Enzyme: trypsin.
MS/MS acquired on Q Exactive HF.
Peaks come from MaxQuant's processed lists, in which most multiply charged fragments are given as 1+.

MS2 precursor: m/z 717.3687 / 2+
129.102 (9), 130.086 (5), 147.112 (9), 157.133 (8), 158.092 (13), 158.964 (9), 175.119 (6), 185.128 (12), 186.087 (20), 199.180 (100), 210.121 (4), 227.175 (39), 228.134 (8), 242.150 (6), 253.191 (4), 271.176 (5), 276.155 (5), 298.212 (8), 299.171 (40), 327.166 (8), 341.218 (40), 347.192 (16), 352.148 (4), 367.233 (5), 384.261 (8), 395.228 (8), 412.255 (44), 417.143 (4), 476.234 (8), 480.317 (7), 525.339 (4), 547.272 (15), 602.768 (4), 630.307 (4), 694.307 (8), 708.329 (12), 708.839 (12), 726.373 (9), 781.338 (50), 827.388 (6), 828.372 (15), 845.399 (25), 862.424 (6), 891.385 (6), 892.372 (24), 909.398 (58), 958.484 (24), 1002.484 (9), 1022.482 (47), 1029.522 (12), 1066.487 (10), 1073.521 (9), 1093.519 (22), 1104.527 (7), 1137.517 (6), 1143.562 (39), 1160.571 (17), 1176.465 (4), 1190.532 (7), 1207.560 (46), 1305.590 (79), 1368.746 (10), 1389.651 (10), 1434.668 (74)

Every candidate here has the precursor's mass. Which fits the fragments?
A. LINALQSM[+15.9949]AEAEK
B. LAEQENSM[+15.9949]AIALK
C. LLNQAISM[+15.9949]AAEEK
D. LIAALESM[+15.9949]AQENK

LINALQSM[+15.9949]AEAEK, listed as A. Match counts for b and y ions: 15 for A, 2 for B, 12 for C and 4 for D.

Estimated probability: 99%
Peak annotations: 129.102 is y1-18, 130.086 is y1-17, 147.112 is y1, 157.133 is internal AL-28, 158.092 is internal NA-28, 185.128 is internal AL, 186.087 is internal NA, 199.180 is a2, 227.175 is b2, 228.134 is internal IN, 242.150 is internal LQ, 276.155 is y2, 299.171 is internal INA, 341.218 is b3, 347.192 is y3, 384.261 is a4, 395.228 is b4-17, 412.255 is b4, 476.234 is y4, 525.339 is b5, 547.272 is y5, 630.307 is y6-64, 694.307 is y6, 781.338 is y7, 845.399 is y8-64, 891.385 is y8-18, 892.372 is y8-17, 909.398 is y8, 958.484 is y9-64, 1022.482 is y9, 1029.522 is y10-64, 1093.519 is y10, 1143.562 is y11-64, 1190.532 is y11-17, 1207.560 is y11